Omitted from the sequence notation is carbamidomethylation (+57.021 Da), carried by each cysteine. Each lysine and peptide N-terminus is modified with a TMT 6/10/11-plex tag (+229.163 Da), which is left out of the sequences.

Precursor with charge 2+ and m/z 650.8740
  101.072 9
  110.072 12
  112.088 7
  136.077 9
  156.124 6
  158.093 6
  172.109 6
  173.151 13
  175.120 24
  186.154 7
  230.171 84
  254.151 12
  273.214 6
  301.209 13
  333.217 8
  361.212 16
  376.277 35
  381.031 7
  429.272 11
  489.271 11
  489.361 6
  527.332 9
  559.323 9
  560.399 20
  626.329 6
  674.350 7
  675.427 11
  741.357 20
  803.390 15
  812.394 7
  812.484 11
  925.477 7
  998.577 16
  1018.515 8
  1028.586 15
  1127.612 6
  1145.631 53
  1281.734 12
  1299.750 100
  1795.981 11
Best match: MQHDALK
Confidence: almost certain
Mods: only the fixed ones
Elemental formula: C51[13C]8H99N13[15N]2O15S
Mass error: -3.1 ppm
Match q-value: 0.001
Source protein: Flavohemoprotein (hmp, P39662)
Position in protein: 376-382
Protein's organism: Cupriavidus necator
Measured neutral mass: 1299.733 Da
Residues the ladder does not order: none
Assignments: 101.07 imm. Q, 110.07 imm. H, 230.17 intact tag, 333.22 a(1), 361.21 b(1), 376.28 y(1), 489.27 b(2), 489.36 y(2), 560.40 y(3), 626.33 b(3), 675.43 y(4), 741.36 b(4), 812.39 b(5), 812.48 y(5), 925.48 b(6)

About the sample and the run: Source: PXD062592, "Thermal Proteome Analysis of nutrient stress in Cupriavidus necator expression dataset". Taxon: Cupriavidus necator H16. Conditions of this sample: strain: H16; material: cells. Protease used: trypsin. Note that the instrument was Q Exactive. Charge deconvolution was applied to those fragments whose charge was readable.